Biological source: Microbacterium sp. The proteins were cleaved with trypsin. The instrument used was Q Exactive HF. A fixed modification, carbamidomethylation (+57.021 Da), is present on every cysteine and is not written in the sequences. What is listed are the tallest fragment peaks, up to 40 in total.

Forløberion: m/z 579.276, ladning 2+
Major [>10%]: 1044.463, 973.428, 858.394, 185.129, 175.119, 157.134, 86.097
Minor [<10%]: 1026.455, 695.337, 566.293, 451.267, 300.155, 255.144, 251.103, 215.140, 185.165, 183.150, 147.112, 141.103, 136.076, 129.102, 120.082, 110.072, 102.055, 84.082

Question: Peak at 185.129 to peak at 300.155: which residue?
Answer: Between the peaks lies a gap of 115.026, matching aspartate (D), for which the residue mass is 115.027.

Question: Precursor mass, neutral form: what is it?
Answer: First m/z − 1.00728, then × 2: 1156.537 Da.

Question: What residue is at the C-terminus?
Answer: Arginine, R.

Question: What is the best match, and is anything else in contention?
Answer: IADYEDYIR
Probability correct: 99%

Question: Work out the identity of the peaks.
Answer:
* 175.119 = y1
* 451.267 = y3
* 566.293 = y4
* 695.337 = y5
* 858.394 = y6
* 973.428 = y7
* 1044.463 = y8
* 185.129 = b2
* 300.155 = b3
* 1026.455 = y8-H2O
* 157.134 = a2
* 86.097 = Imm-L/I
* 102.055 = Imm-E
* 136.076 = Imm-Y